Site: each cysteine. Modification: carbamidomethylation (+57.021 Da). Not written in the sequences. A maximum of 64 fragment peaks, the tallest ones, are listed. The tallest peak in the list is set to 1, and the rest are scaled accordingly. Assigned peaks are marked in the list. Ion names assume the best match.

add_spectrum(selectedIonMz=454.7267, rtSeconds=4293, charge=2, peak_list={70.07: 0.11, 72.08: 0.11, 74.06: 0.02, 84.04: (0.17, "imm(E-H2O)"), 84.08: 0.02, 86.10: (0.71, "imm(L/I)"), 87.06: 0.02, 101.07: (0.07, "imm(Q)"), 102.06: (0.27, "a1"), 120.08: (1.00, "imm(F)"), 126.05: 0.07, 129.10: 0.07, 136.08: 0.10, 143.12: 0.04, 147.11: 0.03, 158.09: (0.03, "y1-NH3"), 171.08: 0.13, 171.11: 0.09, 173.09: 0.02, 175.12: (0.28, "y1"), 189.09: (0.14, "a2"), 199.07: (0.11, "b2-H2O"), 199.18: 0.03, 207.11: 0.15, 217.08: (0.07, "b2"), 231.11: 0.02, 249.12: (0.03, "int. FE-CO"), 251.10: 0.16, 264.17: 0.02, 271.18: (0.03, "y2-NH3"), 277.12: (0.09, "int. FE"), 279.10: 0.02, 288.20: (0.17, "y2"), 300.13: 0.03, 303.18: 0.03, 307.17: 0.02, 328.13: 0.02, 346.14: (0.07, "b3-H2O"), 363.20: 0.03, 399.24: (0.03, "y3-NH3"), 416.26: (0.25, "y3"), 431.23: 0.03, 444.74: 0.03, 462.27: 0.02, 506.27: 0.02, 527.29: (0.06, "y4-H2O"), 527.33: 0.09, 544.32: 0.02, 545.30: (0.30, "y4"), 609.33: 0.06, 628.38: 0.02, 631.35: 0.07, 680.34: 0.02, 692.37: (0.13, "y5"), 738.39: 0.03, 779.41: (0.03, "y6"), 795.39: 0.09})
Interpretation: ESFEQLR
Match confidence: firm, 99%
Elemental formula: C39H61N11O14 | Error: -1.2 ppm | Cleavages seen: 6 of 6 | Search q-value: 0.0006 | Source protein: Chaperone protein dnaK (dnaK, A0T0X1) | Location: 582-588 | Precursor neutral mass: 907.439 Da | Order taken from the database: none

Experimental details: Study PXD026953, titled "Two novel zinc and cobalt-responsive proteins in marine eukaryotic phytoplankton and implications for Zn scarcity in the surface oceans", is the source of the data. The study asks how marine diatoms respond at the proteome level to scarce zinc and cobalt, and identifies two Zn/Co responsive proteins (ZCRP-A and ZCRP-B). In this dataset, Thalassiosira pseudonana cultures grown with added zinc (no cobalt) or with a range of added cobalt (no zinc) were analysed by label-free global proteomics. Proteins were proteolysed with trypsin. For these measurements the instrument was Q Exactive.